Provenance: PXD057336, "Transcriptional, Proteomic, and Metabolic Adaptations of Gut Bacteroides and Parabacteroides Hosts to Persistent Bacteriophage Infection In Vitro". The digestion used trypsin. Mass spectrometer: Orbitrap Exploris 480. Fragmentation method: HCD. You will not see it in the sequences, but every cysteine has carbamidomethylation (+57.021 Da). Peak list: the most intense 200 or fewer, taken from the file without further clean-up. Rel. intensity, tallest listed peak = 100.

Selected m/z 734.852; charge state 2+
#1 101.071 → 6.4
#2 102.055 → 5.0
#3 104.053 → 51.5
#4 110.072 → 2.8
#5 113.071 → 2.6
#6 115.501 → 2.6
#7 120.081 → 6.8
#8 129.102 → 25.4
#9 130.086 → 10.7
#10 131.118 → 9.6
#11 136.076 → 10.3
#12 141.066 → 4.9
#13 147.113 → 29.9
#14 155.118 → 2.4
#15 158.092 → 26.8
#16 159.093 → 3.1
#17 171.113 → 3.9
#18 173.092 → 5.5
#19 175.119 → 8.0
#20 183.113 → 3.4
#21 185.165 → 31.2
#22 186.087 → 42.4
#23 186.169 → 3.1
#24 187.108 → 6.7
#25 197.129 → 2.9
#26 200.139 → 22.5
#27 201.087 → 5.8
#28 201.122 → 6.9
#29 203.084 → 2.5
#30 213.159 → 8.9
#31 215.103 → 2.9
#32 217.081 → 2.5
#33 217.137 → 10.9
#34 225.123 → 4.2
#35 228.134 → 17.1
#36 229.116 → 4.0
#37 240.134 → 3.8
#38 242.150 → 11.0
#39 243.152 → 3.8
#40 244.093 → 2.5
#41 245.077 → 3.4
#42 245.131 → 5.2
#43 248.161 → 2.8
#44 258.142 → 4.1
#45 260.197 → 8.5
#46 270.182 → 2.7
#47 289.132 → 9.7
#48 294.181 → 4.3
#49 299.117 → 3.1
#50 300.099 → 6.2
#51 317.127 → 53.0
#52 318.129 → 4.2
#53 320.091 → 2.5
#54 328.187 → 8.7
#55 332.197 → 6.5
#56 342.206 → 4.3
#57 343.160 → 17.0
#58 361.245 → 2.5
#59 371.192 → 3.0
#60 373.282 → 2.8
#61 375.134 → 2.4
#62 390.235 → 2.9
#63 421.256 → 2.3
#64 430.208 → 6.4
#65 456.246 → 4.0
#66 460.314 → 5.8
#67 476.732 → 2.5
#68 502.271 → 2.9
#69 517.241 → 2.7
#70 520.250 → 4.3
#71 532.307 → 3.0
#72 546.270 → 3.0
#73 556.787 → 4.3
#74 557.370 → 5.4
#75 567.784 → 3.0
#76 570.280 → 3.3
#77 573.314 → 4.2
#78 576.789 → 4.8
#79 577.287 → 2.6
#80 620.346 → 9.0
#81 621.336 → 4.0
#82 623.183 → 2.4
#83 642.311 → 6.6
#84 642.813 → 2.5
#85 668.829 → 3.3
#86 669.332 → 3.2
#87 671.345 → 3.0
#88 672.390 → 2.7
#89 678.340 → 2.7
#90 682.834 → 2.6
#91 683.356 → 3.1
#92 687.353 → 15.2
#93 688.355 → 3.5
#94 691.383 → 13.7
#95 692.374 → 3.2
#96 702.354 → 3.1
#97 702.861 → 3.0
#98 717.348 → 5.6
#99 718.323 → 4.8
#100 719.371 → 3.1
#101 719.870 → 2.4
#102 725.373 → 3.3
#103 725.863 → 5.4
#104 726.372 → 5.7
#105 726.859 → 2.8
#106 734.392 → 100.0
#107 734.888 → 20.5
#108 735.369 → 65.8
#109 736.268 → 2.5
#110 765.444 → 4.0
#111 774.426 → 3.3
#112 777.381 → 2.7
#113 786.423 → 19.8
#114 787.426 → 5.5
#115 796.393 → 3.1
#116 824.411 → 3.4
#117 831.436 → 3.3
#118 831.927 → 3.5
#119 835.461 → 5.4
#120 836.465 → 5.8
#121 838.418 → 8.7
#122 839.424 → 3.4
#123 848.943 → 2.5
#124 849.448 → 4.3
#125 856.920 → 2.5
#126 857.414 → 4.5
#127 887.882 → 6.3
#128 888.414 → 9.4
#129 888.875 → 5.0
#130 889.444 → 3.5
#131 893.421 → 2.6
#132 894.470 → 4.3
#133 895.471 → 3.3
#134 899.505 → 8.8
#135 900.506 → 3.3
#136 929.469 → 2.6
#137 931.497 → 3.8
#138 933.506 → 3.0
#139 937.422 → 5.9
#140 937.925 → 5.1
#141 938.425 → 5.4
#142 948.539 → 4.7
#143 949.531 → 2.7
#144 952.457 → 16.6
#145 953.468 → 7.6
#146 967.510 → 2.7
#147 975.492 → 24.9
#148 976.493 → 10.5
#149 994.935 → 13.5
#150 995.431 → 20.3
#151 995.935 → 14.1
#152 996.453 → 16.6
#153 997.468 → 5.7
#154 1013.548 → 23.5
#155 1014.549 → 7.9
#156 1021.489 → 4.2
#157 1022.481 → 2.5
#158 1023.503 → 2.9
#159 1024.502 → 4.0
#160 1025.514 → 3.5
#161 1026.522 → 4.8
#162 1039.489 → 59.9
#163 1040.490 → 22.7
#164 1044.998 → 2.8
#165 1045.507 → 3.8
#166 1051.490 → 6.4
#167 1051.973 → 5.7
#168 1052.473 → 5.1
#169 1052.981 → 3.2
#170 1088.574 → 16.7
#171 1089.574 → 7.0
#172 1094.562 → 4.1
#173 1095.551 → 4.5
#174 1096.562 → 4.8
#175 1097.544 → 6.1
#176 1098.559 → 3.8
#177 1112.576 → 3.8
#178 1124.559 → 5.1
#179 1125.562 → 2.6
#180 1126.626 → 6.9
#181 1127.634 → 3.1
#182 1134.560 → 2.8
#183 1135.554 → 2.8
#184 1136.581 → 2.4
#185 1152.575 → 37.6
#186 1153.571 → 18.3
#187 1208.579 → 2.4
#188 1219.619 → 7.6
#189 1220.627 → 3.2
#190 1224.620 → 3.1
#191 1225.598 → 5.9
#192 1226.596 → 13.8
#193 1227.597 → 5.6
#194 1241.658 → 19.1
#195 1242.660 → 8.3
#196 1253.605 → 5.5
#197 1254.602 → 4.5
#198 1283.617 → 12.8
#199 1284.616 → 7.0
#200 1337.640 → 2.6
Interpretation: NAMLSNM[Oxidation]ACSLIK
Confidence: 0.99
Explained intensity: 38% | Bond coverage: 11 of 12 | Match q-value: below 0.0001 | Taxon: Bacteroides intestinalis | Observed mass: 1467.689 Da | Order taken from the database: N1-A2
Peak labels:
y1 147.113
y2 260.197
y3 373.282
y4 460.314
y5 620.346
y6 691.383
y7 838.418
y8 952.457
y8^2+ 476.732
y9 1039.489
y9^2+ 520.250
y10 1152.575
y10^2+ 576.789
y11 1283.617
y11^2+ 642.311
b2 186.087
b3 317.127
b4 430.208
b5 517.241
y1-H2O 129.102
y1-NH3 130.086
y9-CH4SO 975.492
y9-H2O 1021.489
y10-CH4SO 1088.574
y10-H2O 1134.560
y10-NH3 1135.554
y10-H2O^2+ 567.784
y11-CH4SO 1219.619
y12-H2O^2+ 668.829
b3-H2O 299.117
b3-NH3 300.099
a2 158.092
a3 289.132
imm. M 104.053
b3 isotope 318.129
y10^2+ isotope 577.287
y11^2+ isotope 642.813
y12-H2O^2+ isotope 669.332
y7 isotope 839.424
y8 isotope 953.468
y9-CH4SO isotope 976.493
y9 isotope 1040.490
y10-CH4SO isotope 1089.574
y10 isotope 1153.571
y11-CH4SO isotope 1220.627
y11 isotope 1284.616